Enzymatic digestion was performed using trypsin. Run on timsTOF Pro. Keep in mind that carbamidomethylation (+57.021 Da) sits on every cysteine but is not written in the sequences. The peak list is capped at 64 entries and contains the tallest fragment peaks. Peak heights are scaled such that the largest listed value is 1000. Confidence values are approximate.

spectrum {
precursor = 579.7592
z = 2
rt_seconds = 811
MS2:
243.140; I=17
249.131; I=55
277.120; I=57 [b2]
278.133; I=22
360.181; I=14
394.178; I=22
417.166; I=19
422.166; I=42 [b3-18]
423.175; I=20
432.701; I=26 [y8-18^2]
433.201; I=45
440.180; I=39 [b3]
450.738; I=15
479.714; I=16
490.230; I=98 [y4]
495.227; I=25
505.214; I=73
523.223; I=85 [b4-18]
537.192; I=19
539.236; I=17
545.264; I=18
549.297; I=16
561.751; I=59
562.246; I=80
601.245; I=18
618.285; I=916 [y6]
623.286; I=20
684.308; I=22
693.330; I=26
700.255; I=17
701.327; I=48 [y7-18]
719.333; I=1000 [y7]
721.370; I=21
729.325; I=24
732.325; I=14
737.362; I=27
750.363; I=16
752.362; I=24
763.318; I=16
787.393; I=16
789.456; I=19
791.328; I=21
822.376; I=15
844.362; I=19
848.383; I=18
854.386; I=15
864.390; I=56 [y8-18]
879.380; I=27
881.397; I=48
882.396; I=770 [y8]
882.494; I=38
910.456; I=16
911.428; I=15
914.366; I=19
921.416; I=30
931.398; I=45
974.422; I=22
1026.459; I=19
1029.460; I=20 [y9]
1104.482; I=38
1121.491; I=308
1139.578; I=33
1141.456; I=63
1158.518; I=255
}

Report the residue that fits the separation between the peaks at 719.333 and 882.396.
The match is tyrosine (Y): gap 163.063, residue mass 163.063.

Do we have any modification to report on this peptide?
Modifications to report: none.

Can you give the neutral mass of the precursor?
Result 1157.504 Da; calc: (m/z − 1.00728) × 2.

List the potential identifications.
EFYTGAEDAR (99%)

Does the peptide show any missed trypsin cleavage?
Count: 0.

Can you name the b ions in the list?
b2 and b3.